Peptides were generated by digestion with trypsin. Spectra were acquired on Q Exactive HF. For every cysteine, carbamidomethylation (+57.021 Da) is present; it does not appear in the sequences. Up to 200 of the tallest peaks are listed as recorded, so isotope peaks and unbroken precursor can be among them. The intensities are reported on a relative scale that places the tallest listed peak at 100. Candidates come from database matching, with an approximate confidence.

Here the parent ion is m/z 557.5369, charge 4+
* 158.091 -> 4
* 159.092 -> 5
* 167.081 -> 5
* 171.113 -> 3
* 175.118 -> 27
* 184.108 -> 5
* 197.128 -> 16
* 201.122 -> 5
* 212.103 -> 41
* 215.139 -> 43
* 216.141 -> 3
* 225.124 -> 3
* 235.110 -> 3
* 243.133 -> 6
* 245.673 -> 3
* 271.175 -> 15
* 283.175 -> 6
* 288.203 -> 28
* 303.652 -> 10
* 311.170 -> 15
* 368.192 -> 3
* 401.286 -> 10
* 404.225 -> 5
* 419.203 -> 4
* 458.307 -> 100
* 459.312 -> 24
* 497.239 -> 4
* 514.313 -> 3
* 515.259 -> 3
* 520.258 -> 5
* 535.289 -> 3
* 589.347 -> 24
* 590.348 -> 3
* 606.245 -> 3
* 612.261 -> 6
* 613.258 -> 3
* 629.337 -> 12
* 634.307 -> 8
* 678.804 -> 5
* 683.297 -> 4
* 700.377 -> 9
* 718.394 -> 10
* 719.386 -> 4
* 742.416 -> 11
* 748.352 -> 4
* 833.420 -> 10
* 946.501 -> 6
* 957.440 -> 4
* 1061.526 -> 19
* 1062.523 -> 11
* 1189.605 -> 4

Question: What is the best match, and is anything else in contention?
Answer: EIPNVGEDALKDLDEMGIIR, probability 99%

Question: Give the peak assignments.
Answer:
158.091,y1-NH3
171.113,int. GI
175.118,y1
184.108,int. PN-CO
212.103,int. PN
215.139,a2
216.141,a2 13C
225.124,b2-H2O
243.133,b2
271.175,y2-NH3
288.203,y2
311.170,int. PNV
368.192,int. PNVG
401.286,y3
458.307,y4
459.312,y4 13C
535.289,b5-H2O
589.347,y5
590.348,y5 13C
612.261,int. PNVGED
700.377,y6-H2O
718.394,y6
833.420,y7
946.501,y8
1061.526,y9
1062.523,y9 13C

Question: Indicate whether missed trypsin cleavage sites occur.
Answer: 1, after K11.

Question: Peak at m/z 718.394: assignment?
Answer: mz=718.394; ion=y6; description=the last 6 residues (EMGIIR), charge 1+

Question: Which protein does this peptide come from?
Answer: DNA-directed RNA polymerase subunit beta (rpoB, Q8DS46), residues 808 to 827.

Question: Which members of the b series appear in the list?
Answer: b2.